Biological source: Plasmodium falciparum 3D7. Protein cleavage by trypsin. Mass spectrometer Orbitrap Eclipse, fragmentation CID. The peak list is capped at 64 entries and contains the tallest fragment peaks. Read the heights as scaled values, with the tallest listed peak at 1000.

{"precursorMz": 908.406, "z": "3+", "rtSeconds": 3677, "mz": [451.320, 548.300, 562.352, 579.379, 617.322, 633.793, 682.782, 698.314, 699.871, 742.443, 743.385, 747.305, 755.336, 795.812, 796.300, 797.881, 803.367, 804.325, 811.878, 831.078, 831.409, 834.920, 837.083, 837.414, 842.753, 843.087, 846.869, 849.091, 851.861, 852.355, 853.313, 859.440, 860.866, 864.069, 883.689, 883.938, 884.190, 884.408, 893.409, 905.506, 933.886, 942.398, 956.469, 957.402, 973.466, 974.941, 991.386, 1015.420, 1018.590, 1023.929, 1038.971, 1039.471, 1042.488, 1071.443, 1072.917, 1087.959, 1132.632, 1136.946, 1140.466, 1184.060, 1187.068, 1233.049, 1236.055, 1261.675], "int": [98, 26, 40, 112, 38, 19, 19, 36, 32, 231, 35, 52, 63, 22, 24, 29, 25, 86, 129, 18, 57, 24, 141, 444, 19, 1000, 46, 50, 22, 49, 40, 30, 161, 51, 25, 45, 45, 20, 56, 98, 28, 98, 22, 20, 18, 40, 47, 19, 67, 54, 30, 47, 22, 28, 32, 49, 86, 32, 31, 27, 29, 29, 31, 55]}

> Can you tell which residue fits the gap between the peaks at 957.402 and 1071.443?
The distance between the peaks is 114.041, which fits the residue mass of asparagine (N), 114.043.

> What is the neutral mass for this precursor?
The value is 2722.196 Da, the product of (m/z − 1.00728) and 3.

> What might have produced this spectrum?
[TMTpro]-NES[Phospho]NQNS[Phospho]SHENIYYQK[TMTpro] [0.90] or [TMTpro]-NES[Phospho]NQNSS[Phospho]HENIYYQK[TMTpro] [0.10]
The peaks do not settle the modification site.

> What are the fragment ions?
y1 451.32
b2 548.30
y2-NH3 562.35
y2 579.38
b3-H3PO4 617.32
b9-H3PO4(2+) 682.78
y8(2+) 699.87
y3 742.44
y9(2+) 743.39
b10-H3PO4(2+) 747.31
b11-H3PO4(2+) 804.33
y11-H3PO4(2+) 834.92
b11(2+) 853.31
b12-H3PO4(2+) 860.87
y4 905.51
b13-H3PO4(2+) 942.40
b5 957.40
b6-H3PO4 973.47
b13(2+) 991.39
y5 1018.59
b14-H3PO4(2+) 1023.93
y14-H3PO4(2+) 1039.47
b6 1071.44
b14(2+) 1072.92
b15-H3PO4(2+) 1087.96
y6 1132.63
b15(2+) 1136.95
b7-H3PO4 1140.47
y7 1261.68